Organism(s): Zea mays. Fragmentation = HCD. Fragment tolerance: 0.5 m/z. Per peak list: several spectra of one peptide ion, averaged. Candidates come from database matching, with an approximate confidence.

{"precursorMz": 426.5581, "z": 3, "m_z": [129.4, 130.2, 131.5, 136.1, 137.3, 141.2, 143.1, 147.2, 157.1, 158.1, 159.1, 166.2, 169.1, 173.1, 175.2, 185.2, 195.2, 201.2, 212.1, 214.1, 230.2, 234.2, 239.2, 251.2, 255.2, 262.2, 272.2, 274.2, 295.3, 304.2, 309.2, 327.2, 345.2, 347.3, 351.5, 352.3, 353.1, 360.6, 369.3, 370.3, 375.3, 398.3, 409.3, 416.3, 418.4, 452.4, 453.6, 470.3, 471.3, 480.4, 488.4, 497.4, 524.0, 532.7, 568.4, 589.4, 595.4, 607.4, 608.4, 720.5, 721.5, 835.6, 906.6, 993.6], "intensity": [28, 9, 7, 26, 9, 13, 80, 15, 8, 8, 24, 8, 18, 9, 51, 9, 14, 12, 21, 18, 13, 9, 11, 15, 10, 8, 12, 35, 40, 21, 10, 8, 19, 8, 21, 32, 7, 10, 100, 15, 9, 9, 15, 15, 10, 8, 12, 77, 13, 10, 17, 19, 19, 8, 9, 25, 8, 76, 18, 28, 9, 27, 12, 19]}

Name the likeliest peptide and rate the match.
AAAASADIHTPPR
ID confidence: high, 99%

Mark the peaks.
143.1 b2 | 175.2 y1 | 185.2 y3^2+ | 214.1 b3 | 255.2 y2-17 | 272.2 y2 | 304.2 y5^2+ | 327.2 b8-18^2+ | 369.3 y3 | 370.3 y3 13C | 418.4 y7^2+ | 470.3 y4 | 471.3 y4 13C | 497.4 y9^2+ | 568.4 y11^2+ | 607.4 y5 | 608.4 y5 13C | 720.5 y6 | 721.5 y6 13C | 835.6 y7 | 906.6 y8 | 993.6 y9